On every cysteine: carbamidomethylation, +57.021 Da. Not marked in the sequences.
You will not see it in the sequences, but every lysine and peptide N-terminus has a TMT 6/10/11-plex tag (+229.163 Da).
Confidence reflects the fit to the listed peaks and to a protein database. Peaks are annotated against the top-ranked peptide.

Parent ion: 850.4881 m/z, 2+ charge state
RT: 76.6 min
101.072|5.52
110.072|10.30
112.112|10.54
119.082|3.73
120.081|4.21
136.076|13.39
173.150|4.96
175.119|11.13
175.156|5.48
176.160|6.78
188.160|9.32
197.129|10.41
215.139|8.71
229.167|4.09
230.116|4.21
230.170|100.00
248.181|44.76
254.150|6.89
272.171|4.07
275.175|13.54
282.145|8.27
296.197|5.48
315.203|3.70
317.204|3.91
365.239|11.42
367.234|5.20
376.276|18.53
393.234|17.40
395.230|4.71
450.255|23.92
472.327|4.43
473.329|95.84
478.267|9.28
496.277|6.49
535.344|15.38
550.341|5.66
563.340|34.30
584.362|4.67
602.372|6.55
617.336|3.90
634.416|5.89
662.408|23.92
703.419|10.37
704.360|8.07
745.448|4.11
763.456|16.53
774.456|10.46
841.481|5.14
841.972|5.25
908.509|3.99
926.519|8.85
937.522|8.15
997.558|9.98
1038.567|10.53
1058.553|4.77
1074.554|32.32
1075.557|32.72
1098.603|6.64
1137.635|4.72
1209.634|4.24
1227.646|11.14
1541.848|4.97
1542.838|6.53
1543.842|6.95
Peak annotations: [(136.076, "imm. Y"), (230.170, "whole tag"), (365.239, "a1"), (376.276, "y1"), (393.234, "b1"), (450.255, "b2"), (473.329, "y2"), (535.344, "a3"), (563.340, "b3"), (584.362, "y3-H2O"), (602.372, "y3"), (634.416, "a4"), (662.408, "b4"), (703.419, "y4"), (745.448, "b5-H2O"), (763.456, "b5"), (774.456, "y5"), (841.481, "p-H2O++"), (841.972, "p-NH3++"), (908.509, "b6-H2O"), (926.519, "b6"), (937.522, "y6"), (997.558, "b7"), (1038.567, "y7"), (1098.603, "b8"), (1137.635, "y8"), (1209.634, "b9-H2O"), (1227.646, "b9")]
Shortlist:
- YGLVTYATEPK	99%
Modifications: only the fixed ones | Formula: C74[13C]8H128N14[15N]2O22 | Share of listed intensity explained: 60% | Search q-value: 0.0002 | Organism: Bos taurus | Observed mass: 1698.962 Da | Residues the ladder does not order: none

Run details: The sample was taken from Bos taurus. Conditions of this sample: material: serum. The peptides come from proteins digested with trypsin. Acquired on Q Exactive.